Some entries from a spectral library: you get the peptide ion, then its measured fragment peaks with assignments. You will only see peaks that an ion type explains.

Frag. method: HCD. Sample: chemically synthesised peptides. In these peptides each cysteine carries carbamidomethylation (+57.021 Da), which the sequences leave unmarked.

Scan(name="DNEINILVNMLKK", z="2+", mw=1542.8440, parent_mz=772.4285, data=[(129.102, 41, "y1-H2O"), (230.076, 23, "b2"), (359.122, 100, "b3"), (586.249, 16, "b5"), (633.371, 16, "y5"), (682.299, 17, "b6-NH3"), (732.445, 37, "y6"), (845.522, 36, "y7"), (958.621, 21, "y8"), (1072.644, 47, "y9")])
Conf.: almost certain

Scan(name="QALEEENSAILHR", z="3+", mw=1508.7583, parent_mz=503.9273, data=[(110.072, 10, "imm(H)"), (172.108, 15, "a2"), (175.119, 48, "y1"), (182.093, 16, "b2-H2O"), (200.103, 9, "b2"), (215.139, 13, "int. LE-CO"), (231.097, 12, "int. EE-CO"), (241.082, 19, "int. EE-H2O"), (243.134, 18, "int. LE"), (259.092, 13, "int. EE"), (295.150, 9, "y2-NH3"), (295.178, 8, "b3-H2O"), (296.158, 11, "b3-NH3"), (312.179, 47, "y2"), (424.219, 15, "b4-H2O"), (425.263, 100, "y3"), (538.346, 81, "y4"), (553.267, 17, "b5-H2O"), (609.384, 43, "y5"), (682.305, 17, "b6-H2O"), (696.416, 38, "y6"), (793.433, 8, "y7-NH3"), (796.350, 11, "b7-H2O"), (810.460, 24, "y7"), (939.500, 12, "y8")])
Conf.: almost certain

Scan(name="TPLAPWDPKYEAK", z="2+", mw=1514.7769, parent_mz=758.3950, data=[(129.102, 18, "y1-H2O"), (147.112, 7, "y1"), (171.113, 14, "a2"), (183.148, 10, "int. PL-CO"), (199.107, 18, "b2"), (211.144, 14, "int. PL"), (218.149, 11, "y2"), (226.153, 8, "int. PK"), (282.181, 20, "int. PLA"), (294.181, 17, "b3-H2O"), (312.191, 52, "b3"), (355.234, 9, "a4"), (365.217, 9, "b4-H2O"), (383.229, 47, "b4"), (399.166, 15, "int. PWD"), (510.256, 7, "y4"), (567.284, 30, "y9(2+)"), (589.295, 7, "int. PKYEA"), (602.807, 15, "y10(2+)"), (707.875, 8, "y12(2+)"), (717.393, 8, "y6-H2O"), (735.403, 74, "y6"), (749.387, 5, "prec-H2O(2+)"), (749.875, 8, "prec-NH3(2+)"), (781.390, 8, "b7"), (850.431, 9, "y7"), (1133.563, 100, "y9"), (1204.599, 23, "y10"), (1317.686, 7, "y11")])
Conf.: almost certain

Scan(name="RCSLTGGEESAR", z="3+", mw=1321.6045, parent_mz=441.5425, data=[(115.050, 9, "int. GG"), (141.066, 7, "int. TG-H2O"), (158.092, 7, "y1-NH3"), (159.077, 18, "int. TG"), (175.119, 27, "y1"), (187.072, 15, "int. GE"), (244.093, 7, "int. GGE"), (246.156, 15, "y2"), (300.650, 20, "b5-H2O(2+)"), (309.655, 22, "b5(2+)"), (316.161, 7, "y3-NH3"), (317.139, 11, "b2"), (329.160, 11, "b6-H2O(2+)"), (333.188, 67, "y3"), (376.176, 15, "a3"), (386.160, 11, "b3-H2O"), (404.171, 77, "b3"), (444.220, 18, "y4-H2O"), (462.231, 100, "y4"), (489.261, 42, "a4"), (517.255, 77, "b4"), (573.265, 14, "y5-H2O"), (590.310, 14, "a5"), (591.273, 29, "y5"), (600.292, 12, "b5-H2O"), (618.303, 26, "b5"), (630.287, 7, "y6-H2O"), (648.295, 43, "y6"), (675.324, 17, "b6"), (687.307, 11, "y7-H2O"), (705.317, 96, "y7"), (732.347, 24, "b7"), (806.365, 24, "y8"), (861.388, 8, "b8")])
Conf.: almost certain